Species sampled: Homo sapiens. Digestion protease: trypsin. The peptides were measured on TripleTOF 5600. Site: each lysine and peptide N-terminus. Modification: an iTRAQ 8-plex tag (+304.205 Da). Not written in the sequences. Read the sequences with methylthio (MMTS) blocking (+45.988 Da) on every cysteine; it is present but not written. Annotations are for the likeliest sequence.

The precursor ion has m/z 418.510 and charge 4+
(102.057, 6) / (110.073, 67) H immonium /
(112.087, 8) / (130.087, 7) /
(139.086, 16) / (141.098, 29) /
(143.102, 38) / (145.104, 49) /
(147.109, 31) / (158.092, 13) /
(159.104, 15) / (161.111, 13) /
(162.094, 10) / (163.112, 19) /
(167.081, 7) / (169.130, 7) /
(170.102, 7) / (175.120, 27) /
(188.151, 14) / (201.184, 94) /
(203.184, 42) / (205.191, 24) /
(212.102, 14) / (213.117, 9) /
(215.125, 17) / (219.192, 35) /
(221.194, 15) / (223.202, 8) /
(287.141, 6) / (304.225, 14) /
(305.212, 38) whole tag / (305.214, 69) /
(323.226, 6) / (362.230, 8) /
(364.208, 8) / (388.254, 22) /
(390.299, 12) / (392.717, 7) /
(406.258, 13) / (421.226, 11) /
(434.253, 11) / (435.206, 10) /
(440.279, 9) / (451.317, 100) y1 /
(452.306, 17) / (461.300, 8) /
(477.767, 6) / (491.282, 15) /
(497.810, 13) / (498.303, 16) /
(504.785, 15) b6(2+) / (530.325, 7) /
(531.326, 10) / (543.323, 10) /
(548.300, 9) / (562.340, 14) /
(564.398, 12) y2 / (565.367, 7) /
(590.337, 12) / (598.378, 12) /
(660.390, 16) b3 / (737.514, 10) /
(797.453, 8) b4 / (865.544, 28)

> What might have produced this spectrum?
QLNHPNVIK
Certainty: 98%

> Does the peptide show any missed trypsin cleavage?
It has none.

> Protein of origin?
Serine/threonine-protein kinase Nek7 (NEK7, Q8TDX7), residues 88 to 96.